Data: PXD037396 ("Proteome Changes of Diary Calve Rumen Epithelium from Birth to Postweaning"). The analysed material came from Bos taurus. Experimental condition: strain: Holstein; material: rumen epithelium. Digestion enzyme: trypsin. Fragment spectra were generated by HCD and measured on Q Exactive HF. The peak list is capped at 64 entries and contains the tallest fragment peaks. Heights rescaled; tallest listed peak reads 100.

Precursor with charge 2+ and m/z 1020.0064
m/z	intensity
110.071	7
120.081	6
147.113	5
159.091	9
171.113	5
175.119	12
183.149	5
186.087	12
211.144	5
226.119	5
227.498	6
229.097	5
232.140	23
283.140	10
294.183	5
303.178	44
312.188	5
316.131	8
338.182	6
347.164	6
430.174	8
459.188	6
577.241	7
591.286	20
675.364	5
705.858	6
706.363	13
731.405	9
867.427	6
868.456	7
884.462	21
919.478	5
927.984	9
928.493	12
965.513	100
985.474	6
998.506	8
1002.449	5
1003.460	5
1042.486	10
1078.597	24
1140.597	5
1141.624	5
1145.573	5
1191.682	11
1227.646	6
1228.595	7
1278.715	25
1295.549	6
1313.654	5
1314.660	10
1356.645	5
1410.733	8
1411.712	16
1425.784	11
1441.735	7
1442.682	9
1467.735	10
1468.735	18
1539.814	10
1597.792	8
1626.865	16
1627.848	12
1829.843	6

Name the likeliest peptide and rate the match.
{"LPTMEGPPAFNPPVPFN(+0.98)GR": "confident"}

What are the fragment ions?
Imm-F 120.08, y1+ 175.12, a2+ 183.15, b2+ 211.14, y2+ 232.14, b3-H2O+ 294.18, b3+ 312.19, y3+ 347.16, internal PTME 459.19, y5+ 591.29, y13++ 705.86, y8-NH3+ 867.43, y8+ 884.46, y9+ 998.51, y10+ 1145.57, y12+ 1313.65, y14+ 1467.74

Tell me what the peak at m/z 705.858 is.
m/z 705.858 is labelled y13++, which refers to the last 13 residues (PPAFNPPVPFNGR), charge 2+.

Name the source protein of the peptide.
Galectin-4 (LGALS4, Q3T0D6), residues 188 to 206; it is shared, with other genes numbering 1.